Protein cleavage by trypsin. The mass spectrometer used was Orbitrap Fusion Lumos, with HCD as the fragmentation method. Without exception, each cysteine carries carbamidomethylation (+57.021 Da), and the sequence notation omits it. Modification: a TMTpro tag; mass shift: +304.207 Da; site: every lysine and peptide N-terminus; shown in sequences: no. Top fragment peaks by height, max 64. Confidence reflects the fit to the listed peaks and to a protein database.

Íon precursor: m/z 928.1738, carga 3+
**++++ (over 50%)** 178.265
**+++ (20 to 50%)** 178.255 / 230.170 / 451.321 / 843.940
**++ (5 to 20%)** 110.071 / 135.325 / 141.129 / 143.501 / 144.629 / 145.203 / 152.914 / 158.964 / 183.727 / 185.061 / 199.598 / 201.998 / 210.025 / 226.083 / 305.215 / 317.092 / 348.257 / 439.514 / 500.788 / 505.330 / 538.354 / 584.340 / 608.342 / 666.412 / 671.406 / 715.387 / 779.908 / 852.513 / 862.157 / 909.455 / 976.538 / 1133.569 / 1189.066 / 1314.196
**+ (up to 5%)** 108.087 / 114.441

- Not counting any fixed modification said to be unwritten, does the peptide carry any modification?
  None.

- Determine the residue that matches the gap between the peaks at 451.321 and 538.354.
  Gap 87.033: serine (S), residue mass 87.032.

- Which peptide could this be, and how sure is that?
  {"MSMKEVDEQMLSVQSK": "99%"}

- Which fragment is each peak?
  451.321 = y1, 843.940 = b9²⁺, 715.387 = b7²⁺, 852.513 = y5, 666.412 = y3, 538.354 = y2, 305.215 = cleaved tag, 909.455 = b10²⁺, 779.908 = b8²⁺, 608.342 = b5²⁺

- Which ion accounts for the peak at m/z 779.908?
  The signal at m/z 779.908 corresponds to b8²⁺, namely the first 8 residues (MSMKEVDE), charge 2+.

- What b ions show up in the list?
  b5, b7, b8, b9 and b10.

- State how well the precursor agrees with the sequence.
  +3.6 ppm, based on a calculated m/z of 928.1705.